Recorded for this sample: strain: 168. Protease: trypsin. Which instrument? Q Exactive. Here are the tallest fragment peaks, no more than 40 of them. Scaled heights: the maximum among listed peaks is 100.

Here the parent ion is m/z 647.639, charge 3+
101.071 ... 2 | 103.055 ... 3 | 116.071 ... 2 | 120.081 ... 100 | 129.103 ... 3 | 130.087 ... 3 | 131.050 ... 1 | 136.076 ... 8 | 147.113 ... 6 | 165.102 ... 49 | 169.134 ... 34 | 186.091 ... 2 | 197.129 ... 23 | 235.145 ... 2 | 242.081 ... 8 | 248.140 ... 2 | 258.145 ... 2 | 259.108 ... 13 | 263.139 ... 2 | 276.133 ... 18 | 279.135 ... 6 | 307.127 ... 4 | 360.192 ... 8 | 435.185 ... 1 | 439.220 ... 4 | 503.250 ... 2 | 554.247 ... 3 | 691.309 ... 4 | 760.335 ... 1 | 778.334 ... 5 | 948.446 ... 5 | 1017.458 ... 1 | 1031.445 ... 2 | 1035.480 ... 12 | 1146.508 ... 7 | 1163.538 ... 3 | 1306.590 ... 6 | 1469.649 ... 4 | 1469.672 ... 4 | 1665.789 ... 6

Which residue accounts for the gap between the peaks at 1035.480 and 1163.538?
Observed difference: 128.058. Matching residue: glutamine (Q). Residue mass: 128.059.

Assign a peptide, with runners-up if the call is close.
FQPVYE[Methyl]QSGLSHDYEK
Confidence: 90%

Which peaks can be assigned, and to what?
101.071 immonium Q, 120.081 immonium F, 129.103 y1-H2O, 130.087 y1-NH3, 136.076 immonium Y, 147.113 y1, 169.134 int. PV-CO, 197.129 int. PV, 235.145 int. VY-CO, 248.140 a2, 258.145 y2-H2O, 259.108 b2-NH3, 263.139 int. VY, 276.133 b2, 279.135 int. YE[Methyl]-CO, 307.127 int. YE[Methyl], 360.192 int. PVY, 435.185 int. YE[Methyl]Q, 439.220 y3, 503.250 int. PVYE[Methyl], 554.247 y4, 691.309 y5, 760.335 y6-H2O, 778.334 y6, 948.446 y8, 1017.458 y9-H2O, 1035.480 y9, 1146.508 y10-NH3, 1163.538 y10, 1306.590 y11, 1469.649 y12, 1665.789 y14

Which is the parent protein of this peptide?
2-oxoglutarate dehydrogenase E1 component (odhA, P23129), residues 806 to 821.

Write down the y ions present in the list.
y1, y3, y4, y5, y6, y8, y9, y10, y11, y12 and y14.

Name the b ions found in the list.
b2.

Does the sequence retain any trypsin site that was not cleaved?
None present.